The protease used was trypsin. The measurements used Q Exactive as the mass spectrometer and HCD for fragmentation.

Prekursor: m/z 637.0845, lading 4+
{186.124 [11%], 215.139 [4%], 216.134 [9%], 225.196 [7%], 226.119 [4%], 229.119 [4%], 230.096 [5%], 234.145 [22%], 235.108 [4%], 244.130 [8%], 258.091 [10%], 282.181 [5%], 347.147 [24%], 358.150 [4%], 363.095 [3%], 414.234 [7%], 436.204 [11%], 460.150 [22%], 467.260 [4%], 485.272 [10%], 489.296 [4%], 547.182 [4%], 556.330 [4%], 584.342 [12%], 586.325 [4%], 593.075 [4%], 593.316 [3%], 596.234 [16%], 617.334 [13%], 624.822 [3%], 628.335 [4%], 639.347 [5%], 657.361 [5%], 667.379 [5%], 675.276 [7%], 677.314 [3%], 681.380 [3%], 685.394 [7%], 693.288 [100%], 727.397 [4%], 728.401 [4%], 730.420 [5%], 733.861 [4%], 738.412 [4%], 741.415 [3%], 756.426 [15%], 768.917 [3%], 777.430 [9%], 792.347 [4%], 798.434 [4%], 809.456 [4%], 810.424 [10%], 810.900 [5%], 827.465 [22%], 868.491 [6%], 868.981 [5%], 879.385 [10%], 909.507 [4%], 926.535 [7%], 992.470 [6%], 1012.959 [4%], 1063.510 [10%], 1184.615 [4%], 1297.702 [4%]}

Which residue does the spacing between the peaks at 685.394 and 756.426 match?
The match is alanine (A): gap 71.032, residue mass 71.037.

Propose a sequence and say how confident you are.
GIDKAVTAAVEELK[Carbamidomethyl]ALSVPC[Carbamidomethyl]SDSK
Conf.: 90%
Competing matches: nothing close

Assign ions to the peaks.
[(693.288, "y6"), (347.147, "y6 2+"), (234.145, "y2"), (827.465, "b9"), (460.150, "int. PC[Carbamidomethyl]SD"), (596.234, "y5"), (756.426, "b8"), (584.342, "b6"), (436.204, "y4"), (879.385, "y8"), (485.272, "b5"), (1063.510, "y10"), (258.091, "int. PC[Carbamidomethyl]"), (777.430, "b15 2+"), (216.134, "y2-H2O"), (244.130, "int. DK"), (414.234, "b4"), (675.276, "y6-H2O"), (926.535, "b10"), (685.394, "b7"), (868.491, "b17-H2O 2+"), (992.470, "y9"), (667.379, "b7-H2O"), (868.981, "b17-NH3 2+"), (230.096, "int. PC[Carbamidomethyl]-CO"), (547.182, "int. PC[Carbamidomethyl]SDS"), (909.507, "b10-NH3"), (792.347, "y7"), (467.260, "b5-H2O"), (1184.615, "b12"), (738.412, "b8-H2O"), (1297.702, "b13"), (809.456, "b9-H2O"), (229.119, "int. ID"), (768.917, "b15-NH3 2+"), (363.095, "int. C[Carbamidomethyl]SD"), (624.822, "y11 2+")]

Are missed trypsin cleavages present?
1, after K4.

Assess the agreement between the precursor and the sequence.
Theory gives m/z 637.0849; the error is then -0.6 ppm.

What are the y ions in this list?
y2, y4, y5, y6, y7, y8, y9, y10 and y11.

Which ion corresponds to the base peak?
mz=693.288; ion=y6; description=the last 6 residues (PCSDSK), charge 1+